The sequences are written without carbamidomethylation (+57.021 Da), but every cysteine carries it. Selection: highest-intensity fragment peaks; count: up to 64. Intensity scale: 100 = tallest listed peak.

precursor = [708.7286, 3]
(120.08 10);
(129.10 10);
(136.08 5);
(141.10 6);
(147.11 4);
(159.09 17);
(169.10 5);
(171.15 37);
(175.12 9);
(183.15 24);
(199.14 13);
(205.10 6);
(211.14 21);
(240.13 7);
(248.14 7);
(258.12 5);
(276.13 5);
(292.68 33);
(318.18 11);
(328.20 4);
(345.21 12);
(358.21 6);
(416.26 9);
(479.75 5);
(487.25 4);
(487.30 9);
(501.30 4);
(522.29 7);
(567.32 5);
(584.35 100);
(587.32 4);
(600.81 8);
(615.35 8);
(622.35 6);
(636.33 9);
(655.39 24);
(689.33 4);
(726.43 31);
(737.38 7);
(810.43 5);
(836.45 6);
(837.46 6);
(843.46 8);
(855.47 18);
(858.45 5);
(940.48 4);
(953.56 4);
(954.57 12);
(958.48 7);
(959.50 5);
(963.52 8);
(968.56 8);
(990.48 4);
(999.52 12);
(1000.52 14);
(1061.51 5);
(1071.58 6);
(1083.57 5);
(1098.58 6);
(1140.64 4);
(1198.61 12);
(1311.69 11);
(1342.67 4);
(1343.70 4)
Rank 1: VVPLFEKLDDLEAAPAAVAR (high)
Modifications: none
Molecular formula: C97H158N24O29
Precursor mass error: +0.6 ppm
Share of listed intensity explained: 64%
Backbone bonds with an ion: 13 of 19
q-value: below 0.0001
From protein: Phosphoenolpyruvate carboxylase (A0A3Q7IBX1)
Protein positions: 555-574
Taxon: Solanum lycopersicum
Measured neutral mass: 2123.164 Da
Marked peaks: 584.35 is y6, 171.15 is a2, 292.68 is y6^2+, 726.43 is y8, 183.15 is int. PL-CO, 655.39 is y7, 211.14 is int. PL, 855.47 is y9, 199.14 is b2, 1198.61 is y12, 1311.69 is y13, 120.08 is immonium F, 487.30 is y5, 416.26 is y4, 175.12 is y1, 615.35 is int. PLFEK, 968.56 is y10, 963.52 is y18^2+, 240.13 is int. AAP, 837.46 is y9-H2O, 358.21 is int. PLF, 141.10 is int. AP-CO, 1083.57 is y11, 169.10 is int. AP, 567.32 is y6-NH3, 858.45 is y16^2+, 328.20 is y7^2+

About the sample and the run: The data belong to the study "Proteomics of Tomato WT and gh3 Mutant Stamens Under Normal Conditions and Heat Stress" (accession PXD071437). Sample source (organism): Solanum lycopersicum. The protein sample was treated with trypsin for digestion. What were the spectra measured on? Q Exactive.